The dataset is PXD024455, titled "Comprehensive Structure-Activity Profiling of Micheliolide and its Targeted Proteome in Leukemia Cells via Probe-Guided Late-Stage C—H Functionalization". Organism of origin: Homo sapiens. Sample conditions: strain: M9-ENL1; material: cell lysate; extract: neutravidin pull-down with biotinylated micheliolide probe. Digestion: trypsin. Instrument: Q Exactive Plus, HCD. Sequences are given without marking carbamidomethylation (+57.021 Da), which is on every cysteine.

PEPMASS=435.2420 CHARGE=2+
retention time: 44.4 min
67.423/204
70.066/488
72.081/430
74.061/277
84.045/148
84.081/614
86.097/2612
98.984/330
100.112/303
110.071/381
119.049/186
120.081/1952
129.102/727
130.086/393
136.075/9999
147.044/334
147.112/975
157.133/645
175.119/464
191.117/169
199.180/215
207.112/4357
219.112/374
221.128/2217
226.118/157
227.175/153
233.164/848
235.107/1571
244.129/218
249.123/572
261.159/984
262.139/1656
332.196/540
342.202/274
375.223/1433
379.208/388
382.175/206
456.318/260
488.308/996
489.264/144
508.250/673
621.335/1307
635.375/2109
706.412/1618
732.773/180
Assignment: YAFLLDK, confident
PTMs: none
Formula: C43H64N8O11
Calculated mass: 868.4695 Da
Precursor error: -0.0 ppm
Backbone bonds with an ion: 6 of 6
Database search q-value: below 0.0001
Observed mass: 868.469 Da
Order not fixed by the main ion series: none
Fragment ions:
67.423/204 = unassigned
70.066/488 = unassigned
72.081/430 = unassigned
74.061/277 = unassigned
84.045/148 = unassigned
84.081/614 = imm(K-17)
86.097/2612 = imm(L/I)
98.984/330 = unassigned
100.112/303 = unassigned
110.071/381 = unassigned
119.049/186 = unassigned
120.081/1952 = imm(F)
129.102/727 = y1-18
130.086/393 = y1-17
136.075/9999 = imm(Y)
147.044/334 = unassigned
147.112/975 = y1
157.133/645 = unassigned
175.119/464 = unassigned
191.117/169 = int AF-28
199.180/215 = int LL-28
207.112/4357 = a2
219.112/374 = int AF
221.128/2217 = unassigned
226.118/157 = unassigned
227.175/153 = int LL
233.164/848 = int FL-28
235.107/1571 = b2
244.129/218 = y2-18
249.123/572 = unassigned
261.159/984 = int FL
262.139/1656 = y2
332.196/540 = int AFL
342.202/274 = int LLD
375.223/1433 = y3
379.208/388 = unassigned
382.175/206 = b3
456.318/260 = unassigned
488.308/996 = y4
489.264/144 = unassigned
508.250/673 = unassigned
621.335/1307 = unassigned
635.375/2109 = y5
706.412/1618 = y6
732.773/180 = unassigned